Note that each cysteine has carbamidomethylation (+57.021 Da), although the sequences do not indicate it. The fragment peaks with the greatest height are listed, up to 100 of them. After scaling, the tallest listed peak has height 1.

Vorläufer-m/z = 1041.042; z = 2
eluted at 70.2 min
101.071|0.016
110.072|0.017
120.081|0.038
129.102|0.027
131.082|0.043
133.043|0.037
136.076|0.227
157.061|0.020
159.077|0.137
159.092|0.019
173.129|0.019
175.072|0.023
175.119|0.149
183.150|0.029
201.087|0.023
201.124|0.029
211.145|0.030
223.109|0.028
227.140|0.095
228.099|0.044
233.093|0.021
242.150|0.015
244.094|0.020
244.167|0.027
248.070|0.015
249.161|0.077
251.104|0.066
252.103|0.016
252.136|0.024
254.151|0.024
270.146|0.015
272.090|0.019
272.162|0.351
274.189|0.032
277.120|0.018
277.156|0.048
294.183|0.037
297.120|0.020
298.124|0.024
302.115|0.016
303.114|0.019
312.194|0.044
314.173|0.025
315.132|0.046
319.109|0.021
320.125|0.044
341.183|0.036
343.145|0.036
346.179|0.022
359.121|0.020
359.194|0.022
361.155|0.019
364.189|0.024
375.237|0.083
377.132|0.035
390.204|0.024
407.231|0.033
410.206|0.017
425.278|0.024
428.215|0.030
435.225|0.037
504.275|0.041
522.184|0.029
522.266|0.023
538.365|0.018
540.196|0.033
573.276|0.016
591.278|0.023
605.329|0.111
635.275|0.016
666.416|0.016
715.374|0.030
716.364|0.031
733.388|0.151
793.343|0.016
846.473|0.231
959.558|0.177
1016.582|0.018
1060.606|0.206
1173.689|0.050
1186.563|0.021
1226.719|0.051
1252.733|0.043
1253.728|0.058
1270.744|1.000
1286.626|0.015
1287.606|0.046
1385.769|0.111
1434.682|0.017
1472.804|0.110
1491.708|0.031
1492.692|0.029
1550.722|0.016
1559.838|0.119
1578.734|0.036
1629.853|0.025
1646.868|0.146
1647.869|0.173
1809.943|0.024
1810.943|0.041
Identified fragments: immonium Q = 101.071, a2 = 131.082, immonium Y = 136.076, int SS-H2O = 157.061, b2 = 159.077, int TV-CO = 173.129, int SS = 175.072, y1 = 175.119, int PL-CO = 183.150, int TV = 201.124, int PL = 211.145, int YS-CO = 223.109, int YS-H2O = 233.093, int LQ = 242.150, a3 = 244.167, int LY-CO = 249.161, int YS = 251.104, b3-H2O = 254.151, b3 = 272.162, y2 = 274.189, int LY = 277.156, int PLT-H2O = 294.183, int PLT = 312.194, int LYS-H2O = 346.179, int LYS = 364.189, y3 = 375.237, int SSSD = 377.132, a4 = 407.231, int PLTL = 425.278, b4 = 435.225, int PLTLL = 538.365, b6-H2O = 591.278, y5 = 605.329, y6-H2O = 715.374, y6-NH3 = 716.364, y6 = 733.388, b8-H2O = 793.343, y7 = 846.473, y8 = 959.558, y9 = 1060.606, y10 = 1173.689, y11-H2O = 1252.733, y11-NH3 = 1253.728, y11 = 1270.744, y12 = 1385.769, y13 = 1472.804, y14 = 1559.838, y15-NH3 = 1629.853, y15 = 1646.868, y15 13C = 1647.869, y16 = 1809.943, y16 13C = 1810.943
Possible peptides:
#1 SALYSSSDPLTLLQTETVR - 99%
PTMs: none | Monoisotopic mass: 2080.0688 Da | Share of listed intensity explained: 78% | Bonds covered: 16 of 18 | Protein: Sulfhydryl oxidase (QSOX1, A0A6J2ES96) | Species: Zalophus californianus | Observed mass: 2080.069 Da | Order not fixed by the main ion series: S1-A2, T15-E16

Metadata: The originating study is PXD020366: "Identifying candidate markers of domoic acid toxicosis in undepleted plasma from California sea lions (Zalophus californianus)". Origin (species): Zalophus californianus. Re-analysis of undepleted plasma from California sea lions with or without chronic domoic acid toxicosis, to find candidate protein markers of the disease. 31 plasma samples (14 with toxicosis, 17 without) were analysed in randomized order by label-free shotgun proteomics, with a pooled sample as technical replicate. Sample details: material: plasma, undepleted. Digestion enzyme: trypsin. Acquisition was done on Orbitrap Fusion Lumos.